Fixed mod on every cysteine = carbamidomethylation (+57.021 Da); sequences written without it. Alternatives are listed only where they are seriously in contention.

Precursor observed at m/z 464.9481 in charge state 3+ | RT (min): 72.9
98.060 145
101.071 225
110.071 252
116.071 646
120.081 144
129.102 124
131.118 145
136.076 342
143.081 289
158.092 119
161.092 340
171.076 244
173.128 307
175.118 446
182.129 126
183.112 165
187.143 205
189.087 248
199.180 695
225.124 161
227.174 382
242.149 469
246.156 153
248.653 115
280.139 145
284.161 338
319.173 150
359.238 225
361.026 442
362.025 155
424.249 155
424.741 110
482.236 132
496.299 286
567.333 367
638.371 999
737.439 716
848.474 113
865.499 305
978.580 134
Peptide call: STLLLQVAAHLAR (confident, 99%)
Modifications: none; Theoretical neutral mass: 1391.8249 Da; Matched intensity: 69%; Cleavages seen: 10 of 12; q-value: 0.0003; Protein: DNA repair protein RadA (radA, N0B447); Residues: 104-116; Order not shown by the fragments: S1-T2
Fragment ions: {"175.12": "y1", "246.16": "y2", "359.24": "y3", "496.30": "y4", "248.65": "y4++", "567.33": "y5", "638.37": "y6", "737.44": "y7", "865.50": "y8", "978.58": "y9", "189.09": "b2", "158.09": "y1-NH3", "848.47": "y8-NH3", "424.74": "y8-NH3++", "171.08": "b2-H2O", "284.16": "b3-H2O", "161.09": "a2", "143.08": "int. AA", "199.18": "int. LL-CO", "227.17": "int. LL", "242.15": "int. LQ", "280.14": "int. AAH", "101.07": "immonium Q", "110.07": "immonium H"}

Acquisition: Source organism: Hyphomicrobium sp. MC8b. The sample: strain: MC8b; material: cells; medium: mineral minimal medium; time: exponential phase; genome: PRJEB40967. Cleaved with trypsin. MS used: Q Exactive HF.